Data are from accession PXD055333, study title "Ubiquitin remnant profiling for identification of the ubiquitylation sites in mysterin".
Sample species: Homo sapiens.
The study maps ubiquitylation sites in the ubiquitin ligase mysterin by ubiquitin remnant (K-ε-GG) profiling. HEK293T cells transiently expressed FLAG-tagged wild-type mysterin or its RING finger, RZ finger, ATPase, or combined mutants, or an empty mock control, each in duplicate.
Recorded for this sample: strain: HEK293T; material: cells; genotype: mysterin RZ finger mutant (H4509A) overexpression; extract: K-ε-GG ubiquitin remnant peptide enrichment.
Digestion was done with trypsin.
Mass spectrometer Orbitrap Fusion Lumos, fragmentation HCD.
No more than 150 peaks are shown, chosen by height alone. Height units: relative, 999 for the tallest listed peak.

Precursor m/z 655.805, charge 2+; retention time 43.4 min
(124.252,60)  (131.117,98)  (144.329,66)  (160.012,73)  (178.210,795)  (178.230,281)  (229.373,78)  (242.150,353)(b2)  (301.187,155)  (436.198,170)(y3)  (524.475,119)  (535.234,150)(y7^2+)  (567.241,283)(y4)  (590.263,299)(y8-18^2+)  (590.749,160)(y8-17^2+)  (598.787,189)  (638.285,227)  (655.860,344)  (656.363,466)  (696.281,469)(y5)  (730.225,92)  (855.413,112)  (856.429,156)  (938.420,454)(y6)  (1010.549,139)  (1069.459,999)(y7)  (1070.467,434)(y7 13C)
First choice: LQMK(+114.04)EMTC(+57.02)R
ID confidence: near certain, 99%
Modified residues: a diglycine remnant of ubiquitin on K4 and carbamidomethylation on C8; Molecular formula: C51H91N17O17S3; Cleavages seen: 5 of 8; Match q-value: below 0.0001; Protein: Proteasome subunit alpha type-3 (PSMA3, P25788); Measured neutral mass: 1309.595 Da; Residues the ladder does not order: L1-Q2, T7-R9